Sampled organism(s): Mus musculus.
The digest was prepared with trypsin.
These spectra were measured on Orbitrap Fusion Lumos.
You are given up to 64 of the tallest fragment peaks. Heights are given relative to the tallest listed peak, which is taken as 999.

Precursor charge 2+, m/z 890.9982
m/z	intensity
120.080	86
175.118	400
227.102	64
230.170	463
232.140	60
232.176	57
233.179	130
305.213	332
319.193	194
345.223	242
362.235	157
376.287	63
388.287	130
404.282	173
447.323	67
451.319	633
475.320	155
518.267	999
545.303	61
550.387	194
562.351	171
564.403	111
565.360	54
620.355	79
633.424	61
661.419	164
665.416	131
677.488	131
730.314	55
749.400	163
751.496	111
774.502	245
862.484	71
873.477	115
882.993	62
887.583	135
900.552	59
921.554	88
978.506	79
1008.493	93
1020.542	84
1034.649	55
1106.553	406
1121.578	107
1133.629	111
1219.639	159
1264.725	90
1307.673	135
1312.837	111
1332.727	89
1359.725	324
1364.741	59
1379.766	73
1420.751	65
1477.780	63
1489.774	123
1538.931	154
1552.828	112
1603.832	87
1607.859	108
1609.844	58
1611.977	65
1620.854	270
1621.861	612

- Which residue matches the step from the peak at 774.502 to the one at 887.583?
  The match is leucine or isoleucine (L/I): gap 113.081, residue mass 113.084.

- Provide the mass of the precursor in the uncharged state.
  Taking the proton mass 1.00728 off the m/z and then multiplying by 2 gives 1779.982 Da.

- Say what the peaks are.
  y1 +R	175.118
y2 +G	232.140
y5 +GTQ	518.267
y11	1219.639
b1 +[TMTpro]-G	362.235
b2 +L	475.320
b3 +S	562.351
b4 +V	661.419
b5 +L	774.502
b6 +L	887.583
b7 +F	1034.649
y7-NH3	730.314
a2	447.323
a4	633.424
imm. F	120.080
tag ion	305.213

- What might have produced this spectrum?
  [TMTpro]-GLSVLLFNDGTQGR
Posterior probability: 99%